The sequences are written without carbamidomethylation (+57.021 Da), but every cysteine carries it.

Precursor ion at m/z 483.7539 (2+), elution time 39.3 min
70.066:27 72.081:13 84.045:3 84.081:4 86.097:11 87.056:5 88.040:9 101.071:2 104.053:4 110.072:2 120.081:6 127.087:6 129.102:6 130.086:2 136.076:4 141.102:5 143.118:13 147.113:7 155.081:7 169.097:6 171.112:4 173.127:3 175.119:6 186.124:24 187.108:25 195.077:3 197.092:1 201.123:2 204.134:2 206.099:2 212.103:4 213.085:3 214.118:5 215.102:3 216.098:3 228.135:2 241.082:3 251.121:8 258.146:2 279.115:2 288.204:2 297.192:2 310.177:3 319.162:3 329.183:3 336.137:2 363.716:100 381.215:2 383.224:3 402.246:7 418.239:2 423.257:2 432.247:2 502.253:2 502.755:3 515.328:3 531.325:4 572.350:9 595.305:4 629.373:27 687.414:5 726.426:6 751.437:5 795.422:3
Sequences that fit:
#1 (pyro)-QEPGGLNIR | near certain, 99%
Formula: C41H67N13O14; Backbone bonds with an ion: 7 of 8; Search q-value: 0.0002; Protein's organism: Psylliodes chrysocephalus; Neutral mass: 965.493 Da; Stretches of unproven order: Q1-E2
Identified fragments:
- 363.72: y7²⁺
- 70.07: immonium P
- 629.37: y6
- 143.12: int GL-CO
- 86.10: immonium L/I
- 572.35: y5
- 155.08: int PG
- 402.25: y3
- 175.12: y1
- 726.43: y7
- 127.09: int PG-CO
- 87.06: immonium N
- 171.11: int GL
- 212.10: int PGG
- 213.09: a2
- 84.05: a1
- 515.33: y4
- 241.08: b2
- 288.20: y2
- 101.07: immonium Q
- 228.14: int LN

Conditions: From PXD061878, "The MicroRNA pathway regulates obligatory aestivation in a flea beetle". In terms of species, the sample is from Psylliodes chrysocephalus. Experimental condition: material: whole body, adult females (pool of 4). The proteins were cleaved with trypsin. Instrument: Q Exactive; fragmentation: HCD.